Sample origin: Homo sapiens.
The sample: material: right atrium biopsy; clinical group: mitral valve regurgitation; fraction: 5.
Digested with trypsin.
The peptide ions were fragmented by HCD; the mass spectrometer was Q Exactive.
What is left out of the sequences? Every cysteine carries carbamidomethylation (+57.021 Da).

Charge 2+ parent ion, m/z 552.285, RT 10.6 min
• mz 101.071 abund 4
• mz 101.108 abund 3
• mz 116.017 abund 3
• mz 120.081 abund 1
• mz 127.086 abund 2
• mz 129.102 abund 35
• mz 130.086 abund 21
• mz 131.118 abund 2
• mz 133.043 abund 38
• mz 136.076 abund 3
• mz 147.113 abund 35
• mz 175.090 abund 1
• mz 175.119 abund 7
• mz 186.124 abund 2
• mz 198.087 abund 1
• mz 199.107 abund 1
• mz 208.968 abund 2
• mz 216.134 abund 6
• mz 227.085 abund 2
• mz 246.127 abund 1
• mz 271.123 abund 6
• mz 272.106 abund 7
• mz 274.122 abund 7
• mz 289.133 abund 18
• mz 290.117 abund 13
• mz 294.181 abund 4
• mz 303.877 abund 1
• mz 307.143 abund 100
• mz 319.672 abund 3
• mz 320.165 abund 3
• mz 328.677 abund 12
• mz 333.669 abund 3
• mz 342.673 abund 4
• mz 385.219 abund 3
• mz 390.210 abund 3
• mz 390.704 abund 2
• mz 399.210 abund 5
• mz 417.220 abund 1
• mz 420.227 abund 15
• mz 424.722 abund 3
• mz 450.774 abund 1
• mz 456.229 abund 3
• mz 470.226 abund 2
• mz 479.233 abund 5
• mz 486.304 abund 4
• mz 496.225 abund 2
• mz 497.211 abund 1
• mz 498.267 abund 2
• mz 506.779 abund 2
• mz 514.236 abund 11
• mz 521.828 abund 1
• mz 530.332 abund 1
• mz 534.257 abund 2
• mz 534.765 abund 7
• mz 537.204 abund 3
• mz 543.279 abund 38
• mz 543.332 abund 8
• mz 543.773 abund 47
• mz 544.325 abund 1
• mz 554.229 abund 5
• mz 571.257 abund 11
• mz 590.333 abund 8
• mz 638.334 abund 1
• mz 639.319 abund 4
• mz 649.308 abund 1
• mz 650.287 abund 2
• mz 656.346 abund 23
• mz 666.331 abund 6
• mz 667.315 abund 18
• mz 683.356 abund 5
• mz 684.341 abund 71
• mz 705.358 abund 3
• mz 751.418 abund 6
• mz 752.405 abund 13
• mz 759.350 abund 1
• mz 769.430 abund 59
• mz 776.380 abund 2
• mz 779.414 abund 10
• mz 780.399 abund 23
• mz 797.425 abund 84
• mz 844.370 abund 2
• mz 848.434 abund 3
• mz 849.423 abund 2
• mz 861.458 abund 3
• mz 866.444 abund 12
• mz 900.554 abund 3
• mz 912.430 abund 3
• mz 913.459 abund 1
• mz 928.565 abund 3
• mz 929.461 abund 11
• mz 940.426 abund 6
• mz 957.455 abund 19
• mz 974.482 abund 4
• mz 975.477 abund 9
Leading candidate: QNRDGIICK
Estimated confidence: secure, 99%
Elemental formula: C44H78N16O15S | Taxon: Homo sapiens | Precursor neutral mass: 1102.555 Da | Specificity: one end was not made by the enzyme
Explained peaks: 101.07 = a1; 101.11 = Imm-K; 129.10 = y1-18; 130.09 = y1-17; 133.04 = Imm-C(cam); 147.11 = y1; 246.13 = IC-28 internal; 274.12 = IC internal; 289.13 = y2-18; 290.12 = y2-17; 307.14 = y2; 333.67 = b6-18(2+); 342.67 = b6(2+); 390.21 = b7-18(2+); 390.70 = b7-17(2+); 399.21 = b3; 420.23 = y3; 470.23 = b8-18(2+); 479.23 = b8(2+); 496.23 = b4-18; 497.21 = b4-17; 514.24 = b4; 543.28 = prec-18(2+); 543.77 = prec-17(2+); 554.23 = b5-17; 571.26 = b5; 590.33 = y5; 656.35 = a6; 666.33 = b6-18; 667.32 = b6-17; 684.34 = b6; 705.36 = y6; 769.43 = a7; 779.41 = b7-18; 780.40 = b7-17; 797.43 = b7; 861.46 = y7; 929.46 = a8; 940.43 = b8-17; 957.46 = b8